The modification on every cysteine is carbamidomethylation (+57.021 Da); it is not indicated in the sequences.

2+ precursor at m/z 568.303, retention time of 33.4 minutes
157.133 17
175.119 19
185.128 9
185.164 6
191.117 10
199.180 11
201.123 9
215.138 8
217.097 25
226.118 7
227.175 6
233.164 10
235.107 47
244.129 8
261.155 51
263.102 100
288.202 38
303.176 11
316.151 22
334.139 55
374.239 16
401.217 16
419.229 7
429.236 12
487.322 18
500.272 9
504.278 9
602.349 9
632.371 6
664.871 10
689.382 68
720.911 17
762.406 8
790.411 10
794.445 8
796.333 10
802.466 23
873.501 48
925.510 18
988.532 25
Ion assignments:
- 261.155: y2
- 374.239: y3
- 487.322: y4
- 602.349: y5
- 689.382: y6
- 802.466: y7
- 873.501: y8
- 988.532: y9
- 263.102: b2
- 334.139: b3
- 244.129: y2-NH3
- 235.107: a2
- 157.133: internal AI-CO
- 185.128: internal AI
- 199.180: internal LI-CO
- 201.123: internal IS
- 227.175: internal LI
- 316.151: internal ISD
- 429.236: internal ISDL
Proposed peptide: FDAISDLINK
Reliability: 99%
Alternatives: none found
Modifications: none; Formula: C51H82N12O17; Matched intensity: 68%; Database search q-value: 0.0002; Observed mass: 1134.591 Da; Stretches of unproven order: N9-K10

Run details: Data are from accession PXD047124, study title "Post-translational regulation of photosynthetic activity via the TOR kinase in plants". Species: Nicotiana benthamiana. Recorded for this sample: material: leaf. Proteins were digested with trypsin. Measured on Q Exactive (HCD).